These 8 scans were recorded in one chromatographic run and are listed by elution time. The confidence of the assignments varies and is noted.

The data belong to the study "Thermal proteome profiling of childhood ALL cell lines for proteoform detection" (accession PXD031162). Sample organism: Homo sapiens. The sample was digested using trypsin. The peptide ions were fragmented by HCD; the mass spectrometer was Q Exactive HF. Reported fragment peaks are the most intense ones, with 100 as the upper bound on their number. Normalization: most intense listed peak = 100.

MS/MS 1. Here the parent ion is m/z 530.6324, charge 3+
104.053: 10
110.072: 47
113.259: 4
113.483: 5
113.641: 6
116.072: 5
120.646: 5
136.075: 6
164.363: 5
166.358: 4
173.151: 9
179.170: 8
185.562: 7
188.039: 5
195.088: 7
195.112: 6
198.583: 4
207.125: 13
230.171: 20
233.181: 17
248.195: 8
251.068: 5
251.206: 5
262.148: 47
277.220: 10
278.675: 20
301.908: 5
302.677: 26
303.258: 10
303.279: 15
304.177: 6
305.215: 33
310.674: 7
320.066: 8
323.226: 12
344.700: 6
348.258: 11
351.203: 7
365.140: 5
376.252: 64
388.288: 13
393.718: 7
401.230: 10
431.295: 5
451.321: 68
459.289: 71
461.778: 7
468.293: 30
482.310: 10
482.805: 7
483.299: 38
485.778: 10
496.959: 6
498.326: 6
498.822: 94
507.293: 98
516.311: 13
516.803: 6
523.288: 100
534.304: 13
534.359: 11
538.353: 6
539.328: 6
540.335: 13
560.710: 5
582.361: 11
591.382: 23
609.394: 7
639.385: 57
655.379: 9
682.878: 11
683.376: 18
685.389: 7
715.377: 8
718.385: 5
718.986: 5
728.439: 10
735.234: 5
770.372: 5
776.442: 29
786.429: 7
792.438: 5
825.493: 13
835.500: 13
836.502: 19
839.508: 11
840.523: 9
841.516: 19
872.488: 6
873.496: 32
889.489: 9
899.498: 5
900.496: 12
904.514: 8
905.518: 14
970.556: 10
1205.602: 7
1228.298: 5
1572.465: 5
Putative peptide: (+304.21)-AM(+15.99)PPPHGMK(+304.21) [secure, 99%]
Backbone bonds with an ion: 8 of 8
What each peak is:
m/z 104.05: immonium M
m/z 110.07: immonium H
m/z 305.22: intact tag
m/z 348.26: a1
m/z 376.25: b1
m/z 451.32: y1
m/z 459.29: b2-CH4SO
m/z 485.78: y6++
m/z 523.29: b2
m/z 534.30: y7++
m/z 582.36: y2
m/z 639.39: y3
m/z 776.44: y4
m/z 873.50: y5
m/z 970.56: y6

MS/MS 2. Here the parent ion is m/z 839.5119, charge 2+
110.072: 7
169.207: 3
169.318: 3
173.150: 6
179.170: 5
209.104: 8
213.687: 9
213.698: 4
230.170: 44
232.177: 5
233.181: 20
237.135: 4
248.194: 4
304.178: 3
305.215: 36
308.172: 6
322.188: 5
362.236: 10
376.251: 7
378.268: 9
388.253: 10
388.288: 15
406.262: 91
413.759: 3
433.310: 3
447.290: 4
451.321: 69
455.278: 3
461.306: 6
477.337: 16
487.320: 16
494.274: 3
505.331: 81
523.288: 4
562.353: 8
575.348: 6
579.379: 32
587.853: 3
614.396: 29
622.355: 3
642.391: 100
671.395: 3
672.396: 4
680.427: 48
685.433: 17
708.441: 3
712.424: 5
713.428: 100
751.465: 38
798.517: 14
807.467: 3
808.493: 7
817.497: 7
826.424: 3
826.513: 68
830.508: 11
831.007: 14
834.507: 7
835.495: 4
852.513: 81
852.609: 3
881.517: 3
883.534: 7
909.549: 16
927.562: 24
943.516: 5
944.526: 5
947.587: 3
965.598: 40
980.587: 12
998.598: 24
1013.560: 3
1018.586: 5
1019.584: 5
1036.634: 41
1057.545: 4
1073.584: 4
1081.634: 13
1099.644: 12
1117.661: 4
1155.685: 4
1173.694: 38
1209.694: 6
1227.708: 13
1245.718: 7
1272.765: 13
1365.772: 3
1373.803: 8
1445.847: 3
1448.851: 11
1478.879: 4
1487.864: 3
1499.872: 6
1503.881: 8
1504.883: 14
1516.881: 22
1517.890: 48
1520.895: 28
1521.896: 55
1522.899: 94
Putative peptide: (+304.21)-TVHAITATQK(+304.21) [secure, 99%]
Backbone bonds with an ion: 9 of 9
What each peak is:
m/z 110.07: immonium H
m/z 209.10: int(HA)
m/z 237.14: int(VH)
m/z 305.22: intact tag
m/z 308.17: int(VHA)
m/z 322.19: int(HAI)
m/z 378.27: a1
m/z 406.26: b1
m/z 413.76: b5++
m/z 433.31: y1-H2O
m/z 451.32: y1
m/z 455.28: b6-H2O++
m/z 477.34: a2
m/z 487.32: b2-H2O
m/z 505.33: b2
m/z 562.35: y2-NH3
m/z 579.38: y2
m/z 614.40: a3
m/z 642.39: b3
m/z 680.43: y3
m/z 685.43: a4
m/z 713.43: b4
m/z 751.47: y4
m/z 798.52: a5
m/z 826.51: b5
m/z 830.51: precursor-H2O++
m/z 831.01: precursor-NH3++
m/z 834.51: y5-H2O
m/z 852.51: y5
m/z 909.55: b6-H2O
m/z 927.56: b6
m/z 947.59: y6-H2O
m/z 965.60: y6
m/z 980.59: b7-H2O
m/z 998.60: b7
m/z 1036.63: y7
m/z 1081.63: b8-H2O
m/z 1099.64: b8
m/z 1155.69: y8-H2O
m/z 1173.69: y8
m/z 1209.69: b9-H2O
m/z 1227.71: b9
m/z 1272.77: y9

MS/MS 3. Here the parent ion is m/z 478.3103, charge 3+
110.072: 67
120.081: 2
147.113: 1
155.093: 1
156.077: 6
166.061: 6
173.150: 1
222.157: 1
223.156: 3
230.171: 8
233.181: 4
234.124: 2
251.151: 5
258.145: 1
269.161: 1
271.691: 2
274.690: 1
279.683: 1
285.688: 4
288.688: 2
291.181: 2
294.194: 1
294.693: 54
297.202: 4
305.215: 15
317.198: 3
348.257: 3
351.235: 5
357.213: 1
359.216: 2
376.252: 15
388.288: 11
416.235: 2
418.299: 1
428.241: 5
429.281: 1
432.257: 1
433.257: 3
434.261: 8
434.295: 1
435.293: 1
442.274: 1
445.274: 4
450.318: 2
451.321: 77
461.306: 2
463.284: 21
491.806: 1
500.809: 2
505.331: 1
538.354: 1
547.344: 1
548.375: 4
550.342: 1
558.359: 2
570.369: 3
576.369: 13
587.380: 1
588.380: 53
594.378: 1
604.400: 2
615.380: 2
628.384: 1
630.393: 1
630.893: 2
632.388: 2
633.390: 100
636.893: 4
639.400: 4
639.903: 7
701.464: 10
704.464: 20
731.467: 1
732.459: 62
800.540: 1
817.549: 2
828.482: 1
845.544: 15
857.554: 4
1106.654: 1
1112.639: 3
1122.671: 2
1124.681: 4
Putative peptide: (+304.21)-ASLGVIHK(+304.21) [secure, 99%]
Backbone bonds with an ion: 7 of 7
What each peak is:
m/z 110.07: immonium H
m/z 223.16: int(IH-CO)
m/z 251.15: int(IH)
m/z 258.15: int(SLG)
m/z 294.69: y2++
m/z 305.22: intact tag
m/z 348.26: a1
m/z 351.24: y3++
m/z 357.21: int(SLGV)
m/z 376.25: b1
m/z 429.28: y5++
m/z 434.30: y1-NH3
m/z 435.29: a2
m/z 445.27: b2-H2O
m/z 451.32: y1
m/z 463.28: b2
m/z 491.81: b7++
m/z 548.38: a3
m/z 558.36: b3-H2O
m/z 570.37: y2-H2O
m/z 576.37: b3
m/z 588.38: y2
m/z 615.38: b4-H2O
m/z 633.39: b4
m/z 701.46: y3
m/z 704.46: a5
m/z 732.46: b5
m/z 800.54: y4
m/z 817.55: a6
m/z 845.54: b6
m/z 857.55: y5

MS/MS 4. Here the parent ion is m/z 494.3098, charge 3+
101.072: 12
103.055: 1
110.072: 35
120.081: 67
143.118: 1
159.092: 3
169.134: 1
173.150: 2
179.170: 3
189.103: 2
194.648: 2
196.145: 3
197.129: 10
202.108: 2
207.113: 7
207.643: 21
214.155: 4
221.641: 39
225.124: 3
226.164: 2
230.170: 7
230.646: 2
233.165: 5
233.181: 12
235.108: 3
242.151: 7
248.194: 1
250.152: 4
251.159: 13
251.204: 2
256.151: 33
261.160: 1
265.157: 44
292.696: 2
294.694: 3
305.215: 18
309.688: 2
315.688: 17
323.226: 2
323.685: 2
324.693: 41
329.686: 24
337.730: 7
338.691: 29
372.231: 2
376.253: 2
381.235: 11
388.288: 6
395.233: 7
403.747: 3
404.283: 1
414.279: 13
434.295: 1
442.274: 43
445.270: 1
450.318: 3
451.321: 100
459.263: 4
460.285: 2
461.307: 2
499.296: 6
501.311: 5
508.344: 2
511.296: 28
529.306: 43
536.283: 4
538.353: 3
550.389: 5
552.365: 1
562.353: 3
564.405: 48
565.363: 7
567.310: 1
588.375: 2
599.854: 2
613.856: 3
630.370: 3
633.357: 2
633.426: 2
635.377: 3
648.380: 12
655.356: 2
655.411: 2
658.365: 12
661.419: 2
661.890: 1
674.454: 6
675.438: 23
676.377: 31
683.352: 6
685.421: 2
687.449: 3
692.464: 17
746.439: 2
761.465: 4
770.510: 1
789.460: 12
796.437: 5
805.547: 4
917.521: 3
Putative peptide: (+304.21)-HSFIQIK(+304.21) [secure, 98%]
Backbone bonds with an ion: 6 of 6
What each peak is:
m/z 101.07: immonium Q
m/z 110.07: immonium H
m/z 120.08: immonium F
m/z 207.11: int(SF-CO)
m/z 214.16: int(IQ-CO)
m/z 221.64: b1++
m/z 226.16: y1++
m/z 233.17: int(FI-CO)
m/z 235.11: int(SF)
m/z 242.15: int(IQ)
m/z 256.15: b2-H2O++
m/z 261.16: int(FI)
m/z 265.16: b2++
m/z 305.22: intact tag
m/z 329.69: b3-H2O++
m/z 338.69: b3++
m/z 395.23: b4++
m/z 414.28: a1
m/z 434.30: y1-NH3
m/z 442.27: b1
m/z 451.32: y1
m/z 459.26: b5++
m/z 501.31: a2
m/z 511.30: b2-H2O
m/z 529.31: b2
m/z 564.41: y2
m/z 648.38: a3
m/z 658.37: b3-H2O
m/z 674.45: y3-H2O
m/z 675.44: y3-NH3
m/z 676.38: b3
m/z 692.46: y3
m/z 761.47: a4
m/z 789.46: b4
m/z 805.55: y4
m/z 917.52: b5

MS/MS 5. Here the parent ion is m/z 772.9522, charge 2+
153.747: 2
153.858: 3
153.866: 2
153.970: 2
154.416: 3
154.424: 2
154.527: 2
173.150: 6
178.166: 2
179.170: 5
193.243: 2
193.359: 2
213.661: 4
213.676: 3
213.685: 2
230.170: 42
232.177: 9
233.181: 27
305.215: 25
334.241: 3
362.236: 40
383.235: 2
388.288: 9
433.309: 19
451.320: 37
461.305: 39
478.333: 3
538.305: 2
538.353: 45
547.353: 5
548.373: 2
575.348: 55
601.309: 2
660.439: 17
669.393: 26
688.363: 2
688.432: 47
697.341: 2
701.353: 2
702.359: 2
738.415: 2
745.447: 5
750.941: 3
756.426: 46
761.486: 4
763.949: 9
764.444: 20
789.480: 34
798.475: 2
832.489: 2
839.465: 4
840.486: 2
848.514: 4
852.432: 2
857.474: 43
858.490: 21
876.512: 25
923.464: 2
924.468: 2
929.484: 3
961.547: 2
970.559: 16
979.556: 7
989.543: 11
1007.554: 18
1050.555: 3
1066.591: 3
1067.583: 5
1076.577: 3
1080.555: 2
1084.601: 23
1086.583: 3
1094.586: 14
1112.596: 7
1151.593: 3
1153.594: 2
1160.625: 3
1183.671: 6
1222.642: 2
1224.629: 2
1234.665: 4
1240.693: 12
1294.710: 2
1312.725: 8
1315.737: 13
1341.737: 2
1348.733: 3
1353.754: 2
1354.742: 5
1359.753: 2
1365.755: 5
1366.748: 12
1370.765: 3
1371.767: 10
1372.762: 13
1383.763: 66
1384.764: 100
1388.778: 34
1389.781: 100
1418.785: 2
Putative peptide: (+304.21)-GVNLTSMSK(+304.21) [secure, 99%]
Backbone bonds with an ion: 8 of 8
What each peak is:
m/z 305.22: intact tag
m/z 334.24: a1
m/z 362.24: b1
m/z 433.31: a2
m/z 451.32: y1
m/z 461.31: b2
m/z 538.35: y2
m/z 547.35: a3
m/z 575.35: b3
m/z 660.44: a4
m/z 669.39: y3
m/z 688.43: b4
m/z 738.42: y4-H2O
m/z 756.43: y4
m/z 761.49: a5
m/z 763.95: precursor-H2O++
m/z 764.44: precursor-NH3++
m/z 789.48: b5
m/z 839.47: y5-H2O
m/z 848.51: a6
m/z 857.47: y5
m/z 876.51: b6
m/z 970.56: y6
m/z 979.56: a7
m/z 989.54: b7-H2O
m/z 1007.55: b7
m/z 1066.59: y7-H2O
m/z 1067.58: y7-NH3
m/z 1076.58: b8-H2O
m/z 1084.60: y7
m/z 1094.59: b8
m/z 1183.67: y8

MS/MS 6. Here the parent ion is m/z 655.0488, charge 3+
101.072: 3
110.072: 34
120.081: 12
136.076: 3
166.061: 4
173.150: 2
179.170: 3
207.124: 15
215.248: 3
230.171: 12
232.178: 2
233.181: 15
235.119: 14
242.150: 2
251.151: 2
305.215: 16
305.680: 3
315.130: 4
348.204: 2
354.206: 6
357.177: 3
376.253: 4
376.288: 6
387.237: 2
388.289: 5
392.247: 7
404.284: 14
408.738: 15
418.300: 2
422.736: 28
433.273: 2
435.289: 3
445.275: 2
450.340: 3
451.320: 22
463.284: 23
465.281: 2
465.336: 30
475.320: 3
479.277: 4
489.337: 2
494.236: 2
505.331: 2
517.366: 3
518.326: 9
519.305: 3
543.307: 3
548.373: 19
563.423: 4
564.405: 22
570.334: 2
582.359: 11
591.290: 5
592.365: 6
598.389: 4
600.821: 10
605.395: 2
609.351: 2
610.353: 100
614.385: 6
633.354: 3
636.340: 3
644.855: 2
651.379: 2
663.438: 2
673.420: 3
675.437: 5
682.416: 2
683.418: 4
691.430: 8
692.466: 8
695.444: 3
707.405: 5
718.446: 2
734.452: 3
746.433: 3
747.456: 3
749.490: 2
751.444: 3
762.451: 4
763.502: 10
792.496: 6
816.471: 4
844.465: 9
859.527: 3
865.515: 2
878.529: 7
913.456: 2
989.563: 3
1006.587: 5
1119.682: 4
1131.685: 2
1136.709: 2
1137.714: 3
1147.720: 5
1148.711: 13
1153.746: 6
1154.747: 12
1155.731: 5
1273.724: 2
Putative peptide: no peptide assigned

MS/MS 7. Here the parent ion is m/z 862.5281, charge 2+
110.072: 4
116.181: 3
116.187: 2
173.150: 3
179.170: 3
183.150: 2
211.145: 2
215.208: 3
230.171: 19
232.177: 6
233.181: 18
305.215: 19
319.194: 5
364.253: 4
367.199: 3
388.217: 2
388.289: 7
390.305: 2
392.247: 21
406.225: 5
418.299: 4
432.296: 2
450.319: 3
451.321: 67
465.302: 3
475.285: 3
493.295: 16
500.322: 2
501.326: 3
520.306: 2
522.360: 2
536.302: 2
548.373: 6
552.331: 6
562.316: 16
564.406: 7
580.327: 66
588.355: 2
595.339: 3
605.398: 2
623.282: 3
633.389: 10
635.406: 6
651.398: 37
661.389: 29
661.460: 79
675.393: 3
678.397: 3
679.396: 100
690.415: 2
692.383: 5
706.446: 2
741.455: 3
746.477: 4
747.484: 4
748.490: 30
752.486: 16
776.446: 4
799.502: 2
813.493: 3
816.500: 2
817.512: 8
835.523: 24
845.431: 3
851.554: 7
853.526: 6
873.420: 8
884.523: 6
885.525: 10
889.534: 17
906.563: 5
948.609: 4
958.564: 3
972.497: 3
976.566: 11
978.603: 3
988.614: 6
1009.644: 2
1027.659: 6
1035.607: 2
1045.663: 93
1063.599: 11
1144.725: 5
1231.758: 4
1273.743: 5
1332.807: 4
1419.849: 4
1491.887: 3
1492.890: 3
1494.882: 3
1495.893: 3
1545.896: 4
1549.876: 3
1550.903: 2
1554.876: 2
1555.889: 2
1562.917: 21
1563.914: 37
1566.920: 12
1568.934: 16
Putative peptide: (+304.21)-STSVPLSSPLK(+304.21) [secure, 99%]
Backbone bonds with an ion: 10 of 10
What each peak is:
m/z 183.15: int(PL-CO)
m/z 211.15: int(PL)
m/z 305.22: intact tag
m/z 364.25: a1
m/z 392.25: b1
m/z 451.32: y1
m/z 465.30: a2
m/z 475.29: b2-H2O
m/z 493.30: b2
m/z 552.33: a3
m/z 562.32: b3-H2O
m/z 564.41: y2
m/z 580.33: b3
m/z 651.40: a4
m/z 661.39: b4-H2O
m/z 661.46: y3
m/z 679.40: b4
m/z 748.49: y4
m/z 776.45: b5
m/z 817.51: y5-H2O
m/z 835.52: y5
m/z 853.53: precursor-H2O++
m/z 889.53: b6
m/z 948.61: y6
m/z 976.57: b7
m/z 1027.66: y7-H2O
m/z 1035.61: a8
m/z 1045.66: y7
m/z 1063.60: b8
m/z 1144.73: y8
m/z 1231.76: y9
m/z 1273.74: b10
m/z 1332.81: y10

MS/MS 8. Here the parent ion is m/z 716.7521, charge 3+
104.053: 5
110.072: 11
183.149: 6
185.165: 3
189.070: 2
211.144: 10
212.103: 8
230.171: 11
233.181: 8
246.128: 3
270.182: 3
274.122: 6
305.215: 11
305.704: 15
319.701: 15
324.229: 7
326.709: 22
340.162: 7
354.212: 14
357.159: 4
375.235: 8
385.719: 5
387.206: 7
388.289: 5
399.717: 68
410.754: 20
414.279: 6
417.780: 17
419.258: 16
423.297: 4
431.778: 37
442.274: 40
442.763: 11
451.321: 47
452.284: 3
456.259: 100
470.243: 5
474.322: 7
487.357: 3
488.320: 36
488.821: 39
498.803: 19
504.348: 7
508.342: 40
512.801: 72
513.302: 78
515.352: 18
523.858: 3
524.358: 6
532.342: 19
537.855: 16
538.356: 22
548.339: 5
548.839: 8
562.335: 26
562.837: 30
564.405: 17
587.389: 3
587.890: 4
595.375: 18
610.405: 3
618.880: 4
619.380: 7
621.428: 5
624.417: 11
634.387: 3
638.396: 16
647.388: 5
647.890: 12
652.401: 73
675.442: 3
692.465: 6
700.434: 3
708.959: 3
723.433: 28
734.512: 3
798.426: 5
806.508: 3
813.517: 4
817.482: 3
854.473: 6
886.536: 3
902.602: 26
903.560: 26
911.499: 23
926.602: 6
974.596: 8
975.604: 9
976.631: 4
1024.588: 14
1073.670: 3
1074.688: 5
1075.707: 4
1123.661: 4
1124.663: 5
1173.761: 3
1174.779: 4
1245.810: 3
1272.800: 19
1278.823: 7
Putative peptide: (+304.21)-HPVC(+57.02)LLVLGMAGSGK(+304.21) picked at isotope +1 [secure, 99%]
Backbone bonds with an ion: 13 of 14
What each peak is:
m/z 104.05: immonium M
m/z 110.07: immonium H
m/z 189.07: int(GM)
m/z 246.13: int(C(+57.02)L-CO)
m/z 270.18: int(VLG)
m/z 274.12: int(C(+57.02)L)
m/z 305.22: intact tag
m/z 319.70: b3++
m/z 357.16: int(PVC(+57.02))
m/z 387.21: int(C(+57.02)LL)
m/z 399.72: b4++
m/z 414.28: a1
m/z 442.27: b1
m/z 451.32: y1
m/z 456.26: b5++
m/z 470.24: int(PVC(+57.02)L)
m/z 508.34: y2
m/z 512.80: b6++
m/z 513.30: b6++ isotope
m/z 562.34: b7++
m/z 562.84: b7++ isotope
m/z 595.38: y3
m/z 610.41: a3
m/z 618.88: b8++
m/z 619.38: b8++ isotope
m/z 634.39: y4-H2O
m/z 638.40: b3
m/z 647.39: b9++
m/z 647.89: b9++ isotope
m/z 652.40: y4
m/z 723.43: y5
m/z 798.43: b4
m/z 854.47: y6
m/z 1024.59: b6
m/z 1123.66: b7
m/z 1124.66: b7 isotope